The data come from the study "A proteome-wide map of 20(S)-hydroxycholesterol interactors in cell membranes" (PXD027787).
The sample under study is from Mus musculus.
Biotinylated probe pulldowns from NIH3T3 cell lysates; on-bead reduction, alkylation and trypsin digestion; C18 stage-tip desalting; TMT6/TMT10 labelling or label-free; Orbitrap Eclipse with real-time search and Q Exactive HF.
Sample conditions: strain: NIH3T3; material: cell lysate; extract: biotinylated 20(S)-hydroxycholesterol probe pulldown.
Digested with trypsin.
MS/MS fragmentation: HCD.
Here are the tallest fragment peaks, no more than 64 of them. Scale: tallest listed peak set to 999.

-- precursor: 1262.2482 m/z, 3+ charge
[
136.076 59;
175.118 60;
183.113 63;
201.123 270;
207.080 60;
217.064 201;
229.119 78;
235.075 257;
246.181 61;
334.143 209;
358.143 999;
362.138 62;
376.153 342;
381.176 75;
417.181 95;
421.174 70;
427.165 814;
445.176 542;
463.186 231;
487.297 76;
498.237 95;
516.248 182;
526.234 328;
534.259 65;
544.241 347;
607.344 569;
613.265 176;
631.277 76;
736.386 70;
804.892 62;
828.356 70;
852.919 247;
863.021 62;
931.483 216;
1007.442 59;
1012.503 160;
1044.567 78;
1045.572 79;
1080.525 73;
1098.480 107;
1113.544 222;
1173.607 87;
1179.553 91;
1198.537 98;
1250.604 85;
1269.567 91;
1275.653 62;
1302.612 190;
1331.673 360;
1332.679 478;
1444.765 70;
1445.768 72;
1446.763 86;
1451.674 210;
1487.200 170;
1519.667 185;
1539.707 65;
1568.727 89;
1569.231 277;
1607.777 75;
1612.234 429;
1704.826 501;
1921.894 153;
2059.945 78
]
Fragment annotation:
mz,ion
136.08,imm Y
201.12,a2
207.08,int(M(ox)S-CO)
217.06,int(M(ox)S-H2O)
229.12,b2
235.08,int(M(ox)S)
246.18,y2
334.14,int(VM(ox)S)
358.14,b3-H2O
376.15,b3
421.17,int(M(ox)SVS)
445.18,b4-H2O
463.19,b4
498.24,y8-NH3 2+
544.24,b5-H2O
607.34,y5
631.28,b6-H2O
736.39,y6
852.92,y14 2+
1012.50,y8
1113.54,y9
1179.55,y19 2+
1250.60,y10
1451.67,y24 2+
1487.20,y25 2+
1568.73,y26 2+
1569.23,y26 2+ M+1
1607.78,y13
1612.23,y27 2+
1704.83,y14
1921.89,y16
Suggested sequence: EVM(ox)SVSYASTNLEWLHGC(cam)PPPYHTFEEPTYVK
Estimated probability: 99%
Could also be: none found
Chemical formula: C172H246N40O53S2
Cleavages seen: 17 of 31
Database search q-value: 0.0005